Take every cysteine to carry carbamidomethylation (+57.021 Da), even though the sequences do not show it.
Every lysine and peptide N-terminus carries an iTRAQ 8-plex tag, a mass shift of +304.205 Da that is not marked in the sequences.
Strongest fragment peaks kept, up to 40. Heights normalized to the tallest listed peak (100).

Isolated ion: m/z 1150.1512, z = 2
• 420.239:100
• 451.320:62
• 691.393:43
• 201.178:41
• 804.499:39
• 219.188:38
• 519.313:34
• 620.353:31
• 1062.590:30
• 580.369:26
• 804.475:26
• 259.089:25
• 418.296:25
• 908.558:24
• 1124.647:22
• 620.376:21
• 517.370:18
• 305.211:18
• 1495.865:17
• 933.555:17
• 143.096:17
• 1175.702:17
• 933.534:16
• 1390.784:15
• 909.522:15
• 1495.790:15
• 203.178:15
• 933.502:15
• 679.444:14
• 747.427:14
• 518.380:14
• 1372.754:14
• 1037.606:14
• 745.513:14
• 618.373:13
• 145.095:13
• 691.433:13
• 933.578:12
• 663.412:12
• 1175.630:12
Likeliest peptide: DVTAIEELSQTEVEK, 99%
Mods: only the fixed ones
Formula: C85[13C]14H167N23[15N]2O36
Protein match: Proton pump-interactor (Ahy_B08g092608, A0A444Y454)
Protein's organism: Arachis hypogaea
Peaks accounted for:
  305.211 tag ion
  420.239 b1
  451.320 y1
  519.313 b2
  580.369 y2
  620.353 b3
  691.393 b4
  804.475 b5
  909.522 y5
  933.534 b6
  1175.630 b8
  1495.790 y10

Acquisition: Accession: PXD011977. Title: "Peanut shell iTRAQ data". The sample comes from Arachis hypogaea. Experimental condition: run type: fraction series; material: shell; extract: high-pH reversed-phase peptide fraction; itraq channels: mixed treatment conditions. Proteins were digested with trypsin. The mass spectrometer was TripleTOF 5600.